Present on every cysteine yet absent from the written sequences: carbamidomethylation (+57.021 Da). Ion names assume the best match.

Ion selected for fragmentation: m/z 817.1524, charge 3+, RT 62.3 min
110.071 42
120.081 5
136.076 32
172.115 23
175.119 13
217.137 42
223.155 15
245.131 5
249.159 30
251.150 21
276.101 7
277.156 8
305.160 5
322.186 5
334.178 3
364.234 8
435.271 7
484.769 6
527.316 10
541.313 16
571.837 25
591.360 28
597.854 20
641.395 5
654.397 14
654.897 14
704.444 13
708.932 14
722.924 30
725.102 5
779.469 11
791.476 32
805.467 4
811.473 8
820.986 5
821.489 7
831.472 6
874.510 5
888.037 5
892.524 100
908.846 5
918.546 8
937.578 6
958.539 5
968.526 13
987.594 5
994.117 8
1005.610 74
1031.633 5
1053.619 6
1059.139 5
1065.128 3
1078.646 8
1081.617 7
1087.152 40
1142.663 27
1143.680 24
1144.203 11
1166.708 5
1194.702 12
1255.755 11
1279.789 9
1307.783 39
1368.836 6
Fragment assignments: 175.119 y1 +R; 322.186 y2 +F; 435.271 y3 +L; 591.360 y5 +GV; 704.444 y6 +L; 791.476 y7 +S; 892.524 y8 +T; 1005.610 y9 +L; 1142.663 y10 +H; 571.837 y10(2+); 1255.755 y11 +L; 1368.836 y12 +L; 888.037 y15(2+) +RHI; 937.578 y16(2+) +V; 994.117 y17(2+) +I; 1087.152 y19(2+) +GE; 725.102 y19(3+); 277.156 b2 +YL; 334.178 b3 +G; 831.472 b7; 968.526 b8 +H; 484.769 b8(2+); 1081.617 b9 +I; 541.313 b9(2+); 1194.702 b10 +L; 597.854 b10(2+); 1307.783 b11 +L; 654.397 b11(2+); 722.924 b12(2+) +H; 779.469 b13(2+) +L; 305.160 y2-NH3; 874.510 y8-H2O; 987.594 y9-H2O; 1078.646 y19-NH3(2+); 820.986 b14-H2O(2+); 249.159 a2; 1053.619 a9; 1166.708 a10; 1279.789 a11; 811.473 parent-NH3(3+); 223.155 HI-CO internal; 251.150 HI internal; 364.234 HIL internal; 110.071 H immonium; 120.081 F immonium; 136.076 Y immonium; 654.897 b11(2+) 13C; 821.489 b14-H2O(2+) 13C
First choice: YLGEIVRHILLHLTSLGVLFR
Probability: 0.99
Other contenders: none
Modified residues: none | Molecular formula: C116H189N31O27 | Calculated monoisotopic mass: 2448.4369 Da | Mass error: -0.6 ppm | Explained intensity: 82% | Residues whose order the peaks leave open: Y1-L2, G17-V18

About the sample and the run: Biological source: Homo sapiens. The data were collected using HCD fragmentation.